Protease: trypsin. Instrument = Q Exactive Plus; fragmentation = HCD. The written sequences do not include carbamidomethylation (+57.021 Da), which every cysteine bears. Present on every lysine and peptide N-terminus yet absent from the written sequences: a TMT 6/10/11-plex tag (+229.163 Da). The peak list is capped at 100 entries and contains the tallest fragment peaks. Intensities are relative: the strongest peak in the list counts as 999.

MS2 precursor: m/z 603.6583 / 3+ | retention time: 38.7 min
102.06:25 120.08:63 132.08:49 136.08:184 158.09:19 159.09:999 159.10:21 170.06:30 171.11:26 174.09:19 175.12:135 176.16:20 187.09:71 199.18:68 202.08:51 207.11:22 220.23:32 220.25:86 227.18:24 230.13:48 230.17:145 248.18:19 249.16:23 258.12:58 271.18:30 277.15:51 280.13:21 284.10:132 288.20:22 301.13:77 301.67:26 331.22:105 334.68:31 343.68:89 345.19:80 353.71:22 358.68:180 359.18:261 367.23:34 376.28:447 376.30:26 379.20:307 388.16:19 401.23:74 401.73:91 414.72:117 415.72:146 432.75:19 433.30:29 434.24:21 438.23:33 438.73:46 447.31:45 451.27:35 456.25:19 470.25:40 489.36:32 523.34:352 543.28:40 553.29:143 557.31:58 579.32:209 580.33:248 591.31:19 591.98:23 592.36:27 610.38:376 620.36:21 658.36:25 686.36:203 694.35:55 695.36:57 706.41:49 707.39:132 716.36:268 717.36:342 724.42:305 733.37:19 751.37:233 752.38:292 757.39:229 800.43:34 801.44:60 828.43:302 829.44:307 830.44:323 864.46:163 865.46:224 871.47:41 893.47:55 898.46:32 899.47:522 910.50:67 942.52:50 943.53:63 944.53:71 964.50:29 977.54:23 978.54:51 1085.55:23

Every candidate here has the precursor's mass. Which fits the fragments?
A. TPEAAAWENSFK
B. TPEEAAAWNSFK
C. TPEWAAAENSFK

Option B, TPEEAAAWNSFK.

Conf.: 0.99
What each peak is: 376.28 = y1, 523.34 = y2, 610.38 = y3, 724.42 = y4, 910.50 = y5, 331.22 = b1, 557.31 = b3, 686.36 = b4, 757.39 = b5, 828.43 = b6, 899.47 = b7, 1085.55 = b8, 592.36 = y3-H2O, 706.41 = y4-H2O, 707.39 = y4-NH3, 353.71 = y4-H2O 2+, 893.47 = y5-NH3, 964.50 = y6-NH3, 658.36 = a4, 800.43 = a6, 871.47 = a7, 388.16 = internal WNS, 102.06 = Imm-E, 120.08 = Imm-F, 159.09 = Imm-W, 230.17 = cleaved tag
Probable second peptide in the scan: HGEYLILGDGAYLR (3+, m/z 602.66): 175.12 = y1, 288.20 = y2, 451.27 = y3, 553.29 = b3, 579.32 = y5, 694.35 = y6, 716.36 = b4, 751.37 = y7, 829.44 = b5, 864.46 = y8, 942.52 = b6, 977.54 = y9